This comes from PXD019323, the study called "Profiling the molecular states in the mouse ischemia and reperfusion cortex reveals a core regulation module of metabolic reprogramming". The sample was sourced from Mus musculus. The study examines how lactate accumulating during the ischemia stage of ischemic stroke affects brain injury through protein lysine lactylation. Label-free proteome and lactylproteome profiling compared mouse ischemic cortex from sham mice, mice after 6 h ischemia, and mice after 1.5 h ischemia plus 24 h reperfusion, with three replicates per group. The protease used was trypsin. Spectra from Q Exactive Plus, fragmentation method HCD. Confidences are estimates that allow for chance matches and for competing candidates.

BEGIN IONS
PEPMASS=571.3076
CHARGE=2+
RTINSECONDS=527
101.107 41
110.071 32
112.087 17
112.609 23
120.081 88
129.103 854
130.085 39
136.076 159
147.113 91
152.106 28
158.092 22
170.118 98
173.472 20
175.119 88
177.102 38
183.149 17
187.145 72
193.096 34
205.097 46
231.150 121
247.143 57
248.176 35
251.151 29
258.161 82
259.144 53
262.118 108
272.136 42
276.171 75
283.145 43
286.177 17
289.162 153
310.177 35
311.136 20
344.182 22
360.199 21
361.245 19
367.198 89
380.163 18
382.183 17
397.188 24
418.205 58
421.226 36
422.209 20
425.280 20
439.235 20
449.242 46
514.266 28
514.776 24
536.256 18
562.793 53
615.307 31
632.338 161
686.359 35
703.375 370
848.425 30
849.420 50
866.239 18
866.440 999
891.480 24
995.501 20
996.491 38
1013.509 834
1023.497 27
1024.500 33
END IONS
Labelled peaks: 175.119: y1+ | 289.162: y2+ | 418.205: y3+ | 632.338: y4+ | 703.375: y5+ | 866.440: y6+ | 1013.509: y7+ | 276.171: b2+ | 439.235: b3+ | 158.092: y1-NH3+ | 272.136: y2-NH3+ | 615.307: y4-NH3+ | 848.425: y6-H2O+ | 849.420: y6-NH3+ | 995.501: y7-H2O+ | 258.161: b2-H2O+ | 259.144: b2-NH3+ | 421.226: b3-H2O+ | 422.209: b3-NH3+ | 101.107: a1+ | 248.176: a2+ | 562.793: precursor-NH3++ | 286.177: int. AK(+86.04) | 344.182: int. K(+86.04)E | 449.242: int. YAK(+86.04) | 112.087: Imm-R-NH3 | 120.081: Imm-F | 136.076: Imm-Y
Proposed peptides:
#1 KFYAK(+86.04)ENR, 90%
Molecular formula: C52H80N14O15
Precursor mass error: +6.9 ppm
Intensity explained: 62%
Bond coverage: 7 of 7
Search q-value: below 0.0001
Source protein: CDGSH iron-sulfur domain-containing protein 1 (Cisd1, Q91WS0)
Location: 33-40